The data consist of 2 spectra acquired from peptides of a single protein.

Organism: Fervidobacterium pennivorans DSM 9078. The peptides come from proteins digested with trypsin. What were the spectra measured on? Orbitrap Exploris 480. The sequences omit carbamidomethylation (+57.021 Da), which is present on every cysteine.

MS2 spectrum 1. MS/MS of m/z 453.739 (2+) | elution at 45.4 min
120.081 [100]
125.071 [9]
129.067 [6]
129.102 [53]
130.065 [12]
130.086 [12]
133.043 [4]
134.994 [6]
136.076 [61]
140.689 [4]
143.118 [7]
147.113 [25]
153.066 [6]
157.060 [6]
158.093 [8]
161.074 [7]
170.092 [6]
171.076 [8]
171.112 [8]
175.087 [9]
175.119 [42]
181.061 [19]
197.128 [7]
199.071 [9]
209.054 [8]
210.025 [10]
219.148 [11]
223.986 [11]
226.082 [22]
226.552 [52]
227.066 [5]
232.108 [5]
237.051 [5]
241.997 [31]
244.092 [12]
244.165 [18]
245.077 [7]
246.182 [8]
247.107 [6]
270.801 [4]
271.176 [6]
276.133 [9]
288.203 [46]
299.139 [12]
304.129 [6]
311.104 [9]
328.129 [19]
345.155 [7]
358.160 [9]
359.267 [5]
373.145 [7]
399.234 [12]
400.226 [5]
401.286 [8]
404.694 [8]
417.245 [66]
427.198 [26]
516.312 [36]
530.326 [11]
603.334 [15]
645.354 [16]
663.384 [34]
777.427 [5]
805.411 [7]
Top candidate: ENFVEIR
Conf.: 99%
Assigned peaks: Imm-F = 120.08; y(1)-NH3 = 158.09; y(1) = 175.12; b(2)-H2O = 226.08; b(2)-NH3 = 227.07; b(2) = 244.09; y(2)-NH3 = 271.18; y(2) = 288.20; b(3)-H2O = 373.15; y(3)-H2O = 399.23; y(3) = 417.25; y(4) = 516.31; y(5) = 663.38; y(6) = 777.43

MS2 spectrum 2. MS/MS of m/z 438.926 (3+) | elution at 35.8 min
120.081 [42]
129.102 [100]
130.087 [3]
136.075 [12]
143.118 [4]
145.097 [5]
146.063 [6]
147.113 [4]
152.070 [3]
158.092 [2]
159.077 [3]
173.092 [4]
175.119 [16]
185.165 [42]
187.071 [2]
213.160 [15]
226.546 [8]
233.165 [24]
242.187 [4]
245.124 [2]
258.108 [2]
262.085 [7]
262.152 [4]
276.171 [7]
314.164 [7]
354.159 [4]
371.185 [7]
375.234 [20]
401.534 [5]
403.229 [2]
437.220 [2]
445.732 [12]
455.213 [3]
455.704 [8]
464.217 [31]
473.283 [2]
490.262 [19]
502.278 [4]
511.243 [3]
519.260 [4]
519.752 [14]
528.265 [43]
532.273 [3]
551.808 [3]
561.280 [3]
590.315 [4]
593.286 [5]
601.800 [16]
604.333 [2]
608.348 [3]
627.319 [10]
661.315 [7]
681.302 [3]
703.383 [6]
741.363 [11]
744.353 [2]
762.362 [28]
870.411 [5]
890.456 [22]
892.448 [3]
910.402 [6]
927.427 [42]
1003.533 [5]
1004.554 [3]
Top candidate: VLVIKTEEVER
Conf.: 99%
Assigned peaks: y(1)-NH3 = 158.09; y(1) = 175.12; a(2) = 185.17; b(2) = 213.16; y(3) = 403.23; y(7)-NH3++ = 437.22; y(7)++ = 445.73; y(8)++ = 502.28; y(4) = 532.27; y(9)++ = 551.81; y(10)++ = 608.35; y(5) = 661.32; y(6)-H2O = 744.35; y(6) = 762.36; y(7) = 890.46; y(8) = 1003.53

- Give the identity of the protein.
  Phosphoesterase (MutT family) (Ferpe_1972, H9UES7).

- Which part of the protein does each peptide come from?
  VLVIKTEEVER (13-23), ENFVEIR (167-173).

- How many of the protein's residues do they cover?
  9% of the protein: 18 of 200 residues.